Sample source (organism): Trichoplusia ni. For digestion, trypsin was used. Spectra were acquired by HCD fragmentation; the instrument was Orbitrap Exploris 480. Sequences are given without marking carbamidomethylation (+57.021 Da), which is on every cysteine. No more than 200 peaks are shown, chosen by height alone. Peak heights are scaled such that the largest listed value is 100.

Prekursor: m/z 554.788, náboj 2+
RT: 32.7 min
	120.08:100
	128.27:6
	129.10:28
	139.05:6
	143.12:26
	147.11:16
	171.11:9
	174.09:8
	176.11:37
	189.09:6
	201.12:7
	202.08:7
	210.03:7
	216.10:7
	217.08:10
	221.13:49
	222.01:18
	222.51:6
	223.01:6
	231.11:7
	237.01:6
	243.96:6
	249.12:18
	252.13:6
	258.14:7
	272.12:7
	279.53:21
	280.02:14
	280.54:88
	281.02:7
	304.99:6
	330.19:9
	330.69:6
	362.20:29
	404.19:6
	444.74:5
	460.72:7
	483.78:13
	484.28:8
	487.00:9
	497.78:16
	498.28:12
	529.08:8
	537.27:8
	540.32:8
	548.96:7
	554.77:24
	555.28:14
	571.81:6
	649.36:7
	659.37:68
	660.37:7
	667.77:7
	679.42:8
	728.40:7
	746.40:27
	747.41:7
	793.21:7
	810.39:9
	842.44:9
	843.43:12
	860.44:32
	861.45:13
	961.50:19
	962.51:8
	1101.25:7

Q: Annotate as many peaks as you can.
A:
147.11  y1
362.20  y3
659.37  y6
330.19  y6²⁺
746.40  y7
860.44  y8
961.50  y9
249.12  b2
129.10  y1-H2O
258.14  y2-NH3
728.40  y7-H2O
842.44  y8-H2O
843.43  y8-NH3
231.11  b2-H2O
221.13  a2
174.09  internal NS-CO
201.12  internal SI
202.08  internal NS
216.10  internal TN
272.12  internal SPS
120.08  immonium F
330.69  y6²⁺ iso1
660.37  y6 iso1
747.41  y7 iso1
861.45  y8 iso1
962.51  y9 iso1

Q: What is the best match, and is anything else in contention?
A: FTNSPSISQK, 99%